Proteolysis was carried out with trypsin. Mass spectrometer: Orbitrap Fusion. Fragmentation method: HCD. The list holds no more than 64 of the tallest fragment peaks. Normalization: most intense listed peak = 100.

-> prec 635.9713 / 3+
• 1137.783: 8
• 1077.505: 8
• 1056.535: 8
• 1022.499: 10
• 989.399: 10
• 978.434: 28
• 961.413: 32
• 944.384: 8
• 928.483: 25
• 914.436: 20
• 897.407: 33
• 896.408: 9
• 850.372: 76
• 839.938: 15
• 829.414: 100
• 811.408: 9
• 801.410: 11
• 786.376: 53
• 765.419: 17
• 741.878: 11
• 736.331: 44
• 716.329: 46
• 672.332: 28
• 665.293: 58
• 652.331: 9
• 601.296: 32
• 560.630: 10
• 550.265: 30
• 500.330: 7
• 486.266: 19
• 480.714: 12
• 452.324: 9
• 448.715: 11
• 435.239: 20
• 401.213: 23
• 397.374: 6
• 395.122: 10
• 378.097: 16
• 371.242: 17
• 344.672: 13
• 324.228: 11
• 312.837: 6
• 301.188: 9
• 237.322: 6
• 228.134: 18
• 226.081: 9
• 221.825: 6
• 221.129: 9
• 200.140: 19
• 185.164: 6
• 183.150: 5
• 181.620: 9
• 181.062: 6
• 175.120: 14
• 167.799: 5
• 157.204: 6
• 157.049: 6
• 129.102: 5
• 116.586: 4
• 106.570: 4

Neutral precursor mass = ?
Mass (neutral) 1904.892 Da, computed as (m/z − 1.00728) × 3.

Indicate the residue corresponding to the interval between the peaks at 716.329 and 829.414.
The step is 113.085; leucine or isoleucine (L/I) has residue mass 113.084 and matches it.

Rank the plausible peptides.
DDM[Oxidation]KPIIVQNADDIM[Oxidation]R
Est. probability: 99%

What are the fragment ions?
y1 175.120; int(VQ-28) 200.140; int(VQ) 228.134; int(PII) 324.228; y3-64 371.242; b3 378.097; y3 435.239; int(KPII) 452.324; y8-18^2 480.714; y4-64 486.266; y4 550.265; y5-64 601.296; b6-64 652.331; y5 665.293; y6-64 672.332; b6 716.329; y6 736.331; b7-64 765.419; y7-64 786.376; b7-18 811.408; b7 829.414; y7 850.372; y8-64 914.436; b8 928.483; y8-17 961.413; y8 978.434; b9 1056.535; y9 1077.505